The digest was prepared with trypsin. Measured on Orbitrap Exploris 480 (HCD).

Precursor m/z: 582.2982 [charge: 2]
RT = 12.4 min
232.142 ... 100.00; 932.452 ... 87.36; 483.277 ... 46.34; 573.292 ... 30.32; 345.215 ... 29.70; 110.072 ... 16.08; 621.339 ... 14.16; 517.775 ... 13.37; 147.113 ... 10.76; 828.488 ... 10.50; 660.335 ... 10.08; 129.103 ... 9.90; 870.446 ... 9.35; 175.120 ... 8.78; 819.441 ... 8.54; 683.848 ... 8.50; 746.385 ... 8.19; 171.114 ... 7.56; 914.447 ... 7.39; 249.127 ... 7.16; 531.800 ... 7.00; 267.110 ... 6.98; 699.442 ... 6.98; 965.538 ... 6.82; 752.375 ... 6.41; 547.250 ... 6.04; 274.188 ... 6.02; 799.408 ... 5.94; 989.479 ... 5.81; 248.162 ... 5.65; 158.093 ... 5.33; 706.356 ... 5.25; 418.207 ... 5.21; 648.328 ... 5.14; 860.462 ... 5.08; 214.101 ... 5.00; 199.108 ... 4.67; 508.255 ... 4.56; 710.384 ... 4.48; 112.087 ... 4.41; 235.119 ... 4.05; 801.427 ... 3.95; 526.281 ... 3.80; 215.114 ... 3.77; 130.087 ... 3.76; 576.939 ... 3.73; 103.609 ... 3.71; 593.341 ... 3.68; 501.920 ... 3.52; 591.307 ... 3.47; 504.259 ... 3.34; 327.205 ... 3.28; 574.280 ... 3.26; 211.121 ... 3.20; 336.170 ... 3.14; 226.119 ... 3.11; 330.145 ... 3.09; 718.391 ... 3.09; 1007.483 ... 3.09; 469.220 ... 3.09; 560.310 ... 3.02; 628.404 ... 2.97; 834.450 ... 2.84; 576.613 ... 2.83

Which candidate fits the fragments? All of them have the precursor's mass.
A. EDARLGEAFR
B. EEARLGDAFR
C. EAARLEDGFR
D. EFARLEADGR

D; EFARLEADGR. Tally of matched b and y ions: 3 for A, 5 for B, 3 for C and 10 for D.

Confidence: 0.99
Peak annotations:
| m/z | ion |
|---|---|
| 232.142 | y2 |
| 932.452 | b8 |
| 573.292 | parent-H2O++ |
| 517.775 | y9++ |
| 660.335 | y6 |
| 870.446 | y8-NH3 |
| 175.120 | y1 |
| 746.385 | b6 |
| 914.447 | b8-H2O |
| 249.127 | a2 |
| 547.250 | y5 |
| 799.408 | b7-H2O |
| 989.479 | b9 |
| 158.093 | y1-NH3 |
| 418.207 | y4 |
| 112.087 | immonium R-NH3 |
| 215.114 | y2-NH3 |
| 504.259 | b4 |
| 330.145 | b3-H2O |
| 718.391 | a6 |
Probable second peptide in the scan: TPHEALGIPTK (2+, m/z 582.33): y1 147.113, b2 199.108, y2 248.162, b3 336.170, y3 345.215, y6 628.404, y7 699.442, b7 706.356, b8 819.441, y8 828.488